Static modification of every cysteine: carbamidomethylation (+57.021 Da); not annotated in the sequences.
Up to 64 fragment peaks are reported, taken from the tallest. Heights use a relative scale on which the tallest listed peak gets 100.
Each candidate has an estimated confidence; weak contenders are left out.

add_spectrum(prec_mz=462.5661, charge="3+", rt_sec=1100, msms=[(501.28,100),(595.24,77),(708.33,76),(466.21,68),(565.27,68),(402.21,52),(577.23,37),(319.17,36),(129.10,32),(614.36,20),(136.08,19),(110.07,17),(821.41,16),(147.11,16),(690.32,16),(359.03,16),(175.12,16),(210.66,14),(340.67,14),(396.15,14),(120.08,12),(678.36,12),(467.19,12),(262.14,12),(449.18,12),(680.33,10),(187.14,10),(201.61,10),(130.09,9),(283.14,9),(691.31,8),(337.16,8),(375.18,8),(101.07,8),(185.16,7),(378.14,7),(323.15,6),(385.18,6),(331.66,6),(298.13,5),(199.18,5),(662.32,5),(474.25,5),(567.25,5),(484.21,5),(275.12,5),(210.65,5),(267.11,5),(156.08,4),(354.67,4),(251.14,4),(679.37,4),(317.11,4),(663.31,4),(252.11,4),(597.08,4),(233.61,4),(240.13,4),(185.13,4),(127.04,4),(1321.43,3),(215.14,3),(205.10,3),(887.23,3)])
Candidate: EEHAQIIVM(ox)GSR (confidence 0.99)
Molecular formula: C57H96N18O20S
Calculated mass: 1384.6769 Da
Precursor error: -0.3 ppm
Explained intensity: 73%
Protein match: Uncharacterized protein LOC116306811 (LOC116306811, A0A6P8J433)
Position in protein: 112-123
Fragment annotation: 101.07 = immonium Q | 110.07 = immonium H | 175.12 = y1+ | 201.61 = y4-CH4SO++ | 233.61 = y4++ | 251.14 = y5-CH4SO++ | 267.11 = int. EH | 283.14 = y5++ | 298.13 = b5++ | 319.17 = y3+ | 337.16 = int. HAQ | 354.67 = b6++ | 378.14 = b3-H2O+ | 396.15 = b3+ | 402.21 = b7-H2O++ | 449.18 = b4-H2O+ | 466.21 = y4+ | 467.19 = b4+ | 501.28 = y5-CH4SO+ | 565.27 = y5+ | 567.25 = a5+ | 577.23 = b5-H2O+ | 595.24 = b5+ | 614.36 = y6-CH4SO+ | 678.36 = y6+ | 680.33 = a6+ | 690.32 = b6-H2O+ | 708.33 = b6+ | 821.41 = b7+

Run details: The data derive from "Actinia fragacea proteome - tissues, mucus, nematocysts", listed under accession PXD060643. Sampled organism(s): Actinia fragacea. The sample: extract: SDT buffer protein extract, trypsin digest. Protein cleavage by trypsin. Mass spectrometer used: Q Exactive HF.